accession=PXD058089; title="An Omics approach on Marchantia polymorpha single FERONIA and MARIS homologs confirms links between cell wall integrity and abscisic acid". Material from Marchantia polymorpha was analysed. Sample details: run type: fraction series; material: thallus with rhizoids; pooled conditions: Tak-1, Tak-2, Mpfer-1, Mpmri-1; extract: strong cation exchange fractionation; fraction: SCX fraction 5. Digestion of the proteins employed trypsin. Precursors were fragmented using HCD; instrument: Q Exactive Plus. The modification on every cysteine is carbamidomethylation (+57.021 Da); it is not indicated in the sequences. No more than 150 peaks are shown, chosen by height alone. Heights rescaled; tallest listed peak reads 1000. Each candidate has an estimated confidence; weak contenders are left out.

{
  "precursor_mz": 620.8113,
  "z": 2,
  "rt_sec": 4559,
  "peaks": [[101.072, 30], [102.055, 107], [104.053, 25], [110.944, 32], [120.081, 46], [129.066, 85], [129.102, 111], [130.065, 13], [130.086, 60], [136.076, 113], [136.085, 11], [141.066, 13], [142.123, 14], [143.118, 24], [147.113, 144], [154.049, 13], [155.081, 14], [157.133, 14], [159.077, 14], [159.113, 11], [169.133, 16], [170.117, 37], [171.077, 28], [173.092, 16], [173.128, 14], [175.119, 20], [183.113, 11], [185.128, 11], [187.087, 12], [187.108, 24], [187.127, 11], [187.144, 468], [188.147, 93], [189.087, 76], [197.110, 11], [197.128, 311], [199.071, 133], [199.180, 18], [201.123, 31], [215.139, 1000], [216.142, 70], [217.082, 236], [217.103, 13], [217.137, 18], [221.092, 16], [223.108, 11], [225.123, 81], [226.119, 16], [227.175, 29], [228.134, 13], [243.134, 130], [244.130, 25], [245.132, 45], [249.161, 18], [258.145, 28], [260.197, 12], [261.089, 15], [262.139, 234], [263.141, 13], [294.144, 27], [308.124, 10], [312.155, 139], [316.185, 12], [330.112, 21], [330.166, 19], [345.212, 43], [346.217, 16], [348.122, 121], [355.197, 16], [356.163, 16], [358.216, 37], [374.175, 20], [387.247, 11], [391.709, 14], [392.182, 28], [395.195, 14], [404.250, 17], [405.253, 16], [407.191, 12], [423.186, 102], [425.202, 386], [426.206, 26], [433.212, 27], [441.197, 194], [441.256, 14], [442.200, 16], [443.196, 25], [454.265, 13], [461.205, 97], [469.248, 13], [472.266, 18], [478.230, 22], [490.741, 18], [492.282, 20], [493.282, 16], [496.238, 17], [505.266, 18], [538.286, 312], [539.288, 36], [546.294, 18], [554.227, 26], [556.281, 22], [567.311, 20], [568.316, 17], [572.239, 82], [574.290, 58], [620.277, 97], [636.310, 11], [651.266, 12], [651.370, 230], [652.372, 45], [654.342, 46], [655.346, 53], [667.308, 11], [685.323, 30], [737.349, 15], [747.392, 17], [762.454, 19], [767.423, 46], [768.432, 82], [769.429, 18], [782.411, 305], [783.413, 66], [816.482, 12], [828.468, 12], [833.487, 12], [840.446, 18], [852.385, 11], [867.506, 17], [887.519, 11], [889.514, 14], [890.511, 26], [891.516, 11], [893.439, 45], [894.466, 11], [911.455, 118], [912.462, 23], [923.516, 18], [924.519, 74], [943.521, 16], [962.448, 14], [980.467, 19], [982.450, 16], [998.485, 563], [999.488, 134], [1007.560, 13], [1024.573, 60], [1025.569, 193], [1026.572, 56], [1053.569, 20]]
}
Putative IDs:
1. EISEMLLYDK - firm
Modified residues: none
Molecular formula: C55H89N11O19S
Calculated monoisotopic mass: 1239.6057 Da
Error: +1.9 ppm
Explained intensity: 65%
Bond coverage: 8 of 9
Stretches of unproven order: E1-I2
Assigned peaks: a1 (102.055); M immonium (104.053); y1-18 (129.102); y1-17 (130.086); Y immonium (136.076); y1 (147.113); int. IS-28 (173.128); int. IS-18 (183.113); int. SE-28 (189.087); int. SE-18 (199.071); int. LL-28 (199.180); int. IS (201.123); a2 (215.139); a2 isotope (216.142); int. SE (217.082); int. ML-28 (217.137); b2-18 (225.123); int. LL (227.175); b2 (243.134); y2-18 (244.130); int. ML (245.132); int. EM (261.089); y2 (262.139); y2 isotope (263.141); b3-18 (312.155); int. SEM-18 (330.112); b3 (330.166); int. SEM (348.122); int. EML-18 (356.163); int. MLL (358.216); int. EML (374.175); y6^2+ (391.709); int. LYD (392.182); y3-18 (407.191); y3 (425.202); y3 isotope (426.206); b4-18 (441.197); b4-18 isotope (442.200); int. ISEM (461.205); y8-18^2+ (490.741); int. LLYD (505.266); y4 (538.286); y4 isotope (539.288); b5-18 (572.239); y5 (651.370); y5 isotope (652.372); b6-18 (685.323); y6 (782.411); y6 isotope (783.413); y7-18 (893.439); y7 (911.455); y7 isotope (912.462); y8-18 (980.467); y8 (998.485); y8 isotope (999.488)